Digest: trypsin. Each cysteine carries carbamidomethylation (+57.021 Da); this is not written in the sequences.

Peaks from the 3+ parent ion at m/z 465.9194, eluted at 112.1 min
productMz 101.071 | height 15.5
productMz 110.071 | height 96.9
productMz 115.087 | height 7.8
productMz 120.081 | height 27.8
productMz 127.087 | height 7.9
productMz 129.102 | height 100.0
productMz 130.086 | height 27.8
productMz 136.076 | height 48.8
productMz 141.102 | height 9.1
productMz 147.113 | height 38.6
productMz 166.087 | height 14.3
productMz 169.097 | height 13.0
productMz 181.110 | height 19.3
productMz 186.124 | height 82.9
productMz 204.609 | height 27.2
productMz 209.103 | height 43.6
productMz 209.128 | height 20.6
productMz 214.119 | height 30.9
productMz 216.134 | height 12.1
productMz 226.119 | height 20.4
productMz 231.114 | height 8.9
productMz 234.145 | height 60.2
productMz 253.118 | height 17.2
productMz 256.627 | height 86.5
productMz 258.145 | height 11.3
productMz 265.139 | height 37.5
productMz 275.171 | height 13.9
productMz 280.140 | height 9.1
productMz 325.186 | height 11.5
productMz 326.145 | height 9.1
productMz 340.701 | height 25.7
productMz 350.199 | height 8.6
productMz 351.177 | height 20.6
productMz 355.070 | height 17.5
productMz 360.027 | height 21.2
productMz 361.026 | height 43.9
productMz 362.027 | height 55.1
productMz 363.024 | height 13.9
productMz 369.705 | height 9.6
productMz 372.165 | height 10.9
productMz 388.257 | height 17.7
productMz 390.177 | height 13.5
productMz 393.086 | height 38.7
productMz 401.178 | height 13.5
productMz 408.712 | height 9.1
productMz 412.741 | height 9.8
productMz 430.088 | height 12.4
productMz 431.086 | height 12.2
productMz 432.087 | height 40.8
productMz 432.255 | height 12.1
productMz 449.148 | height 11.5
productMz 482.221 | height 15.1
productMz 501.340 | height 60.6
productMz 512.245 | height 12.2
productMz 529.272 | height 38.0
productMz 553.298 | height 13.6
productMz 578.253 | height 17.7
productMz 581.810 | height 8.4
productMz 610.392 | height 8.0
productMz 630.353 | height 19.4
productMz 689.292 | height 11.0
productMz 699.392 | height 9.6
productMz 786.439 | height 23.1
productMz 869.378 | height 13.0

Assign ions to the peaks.
y1 +K (147.113); y2 +S (234.145); y7 (786.439); b2 +HA (209.103); b3 +A (280.140); b4 +A (351.177); b5 +M (482.221); b11++ (581.810); y1-H2O (129.102); y1-NH3 (130.086); y2-H2O (216.134); y3-H2O++ (166.087); a2 (181.110); internal-AAA (214.119); internal-PQV (325.186); internal-PQVLD (553.298); imm. Q (101.071); imm. H (110.071)

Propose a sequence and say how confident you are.
HAAAMKPQVLDSK
Confidence: confident, 99%

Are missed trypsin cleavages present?
There are none.

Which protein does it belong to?
Elongation factor Ts (tsf, A0A438ZK45, Helicobacter pylori), residues 191 to 203.